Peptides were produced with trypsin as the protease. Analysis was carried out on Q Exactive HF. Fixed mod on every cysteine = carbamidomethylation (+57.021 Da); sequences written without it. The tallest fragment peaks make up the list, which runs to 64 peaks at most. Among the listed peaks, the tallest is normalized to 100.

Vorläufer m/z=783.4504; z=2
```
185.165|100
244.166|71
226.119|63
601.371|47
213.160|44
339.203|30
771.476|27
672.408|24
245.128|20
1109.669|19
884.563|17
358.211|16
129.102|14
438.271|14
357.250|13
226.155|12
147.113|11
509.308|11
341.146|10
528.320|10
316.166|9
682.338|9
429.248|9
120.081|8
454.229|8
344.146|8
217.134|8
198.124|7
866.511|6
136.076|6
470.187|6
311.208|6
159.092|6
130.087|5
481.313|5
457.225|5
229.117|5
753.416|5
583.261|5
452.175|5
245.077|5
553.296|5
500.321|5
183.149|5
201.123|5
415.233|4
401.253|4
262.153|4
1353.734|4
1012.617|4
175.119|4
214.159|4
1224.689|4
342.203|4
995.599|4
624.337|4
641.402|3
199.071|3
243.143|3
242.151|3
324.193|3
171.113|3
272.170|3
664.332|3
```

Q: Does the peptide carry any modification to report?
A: No, none.

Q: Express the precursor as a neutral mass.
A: The expression (m/z − 1.00728) × 2 evaluates to 1564.886 Da.

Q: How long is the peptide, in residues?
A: The peptide has 14 residues.

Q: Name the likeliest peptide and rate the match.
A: LVEDPQIVAPFLPK
Estimated confidence: 99%
Competing matches: -

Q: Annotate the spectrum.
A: 120.08 (Imm-F), 129.10 (y1-H2O), 130.09 (y1-NH3), 147.11 (y1), 171.11 (int(VA)), 185.17 (a2), 198.12 (int(PQ-CO)), 201.12 (int(VE-CO)), 213.16 (b2), 217.13 (int(PF-CO)), 226.12 (int(PQ)), 226.16 (y2-H2O), 229.12 (int(VE)), 242.15 (int(QI)), 244.17 (y2), 245.08 (int(ED)), 245.13 (int(PF)), 316.17 (int(APF)), 324.19 (b3-H2O), 339.20 (int(PQI)), 341.15 (int(DPQ)), 342.20 (b3), 344.15 (int(VED)), 357.25 (y3), 358.21 (int(PFL)), 415.23 (int(VAPF)), 429.25 (int(APFL)), 438.27 (int(PQIV)), 454.23 (int(DPQI)), 457.23 (b4), 470.19 (int(EDPQ)), 509.31 (int(PQIVA)), 601.37 (y5), 664.33 (b6-H2O), 672.41 (y6), 682.34 (b6), 771.48 (y7), 884.56 (y8), 995.60 (y9-NH3), 1012.62 (y9), 1109.67 (y10), 1224.69 (y11), 1353.73 (y12)

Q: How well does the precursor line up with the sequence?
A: Referenced to the computed m/z of 783.4505, the error is -0.1 ppm.

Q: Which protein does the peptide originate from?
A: Translation elongation factor EF-3 (CEF3, A0A9P8SP00), residues 293 to 306 (other genes whose proteins hold it: 1).